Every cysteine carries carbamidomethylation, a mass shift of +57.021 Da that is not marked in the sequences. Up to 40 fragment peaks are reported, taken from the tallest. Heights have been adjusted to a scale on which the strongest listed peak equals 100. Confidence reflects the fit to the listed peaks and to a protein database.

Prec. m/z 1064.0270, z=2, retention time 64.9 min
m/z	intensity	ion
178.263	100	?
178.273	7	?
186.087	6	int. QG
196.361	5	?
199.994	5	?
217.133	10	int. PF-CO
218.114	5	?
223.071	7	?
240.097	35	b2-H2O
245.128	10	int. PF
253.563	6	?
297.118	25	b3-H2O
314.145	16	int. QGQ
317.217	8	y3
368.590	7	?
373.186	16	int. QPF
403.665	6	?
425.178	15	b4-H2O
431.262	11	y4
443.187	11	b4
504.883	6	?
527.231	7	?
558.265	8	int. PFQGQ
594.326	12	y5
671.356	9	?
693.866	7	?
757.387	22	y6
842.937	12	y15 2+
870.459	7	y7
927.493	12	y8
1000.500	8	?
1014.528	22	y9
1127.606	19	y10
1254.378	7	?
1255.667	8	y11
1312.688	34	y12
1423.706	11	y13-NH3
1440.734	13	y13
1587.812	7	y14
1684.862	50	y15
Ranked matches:
1) EQGQPFQGQLSGLYYNGLK	confident
Precursor mass error: -1.8 ppm
From protein: Neurexin-1 (NRXN1, A0A2I3N6C4)
Neutral mass: 2126.039 Da
Order taken from the database: E1-Q4, G17-K19

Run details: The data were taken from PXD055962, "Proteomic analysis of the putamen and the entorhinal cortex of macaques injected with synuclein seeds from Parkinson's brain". Sample details: organism: Papio (baboon). Proteolysis: trypsin. Tandem mass spectra were obtained on Orbitrap Fusion Lumos by means of HCD fragmentation.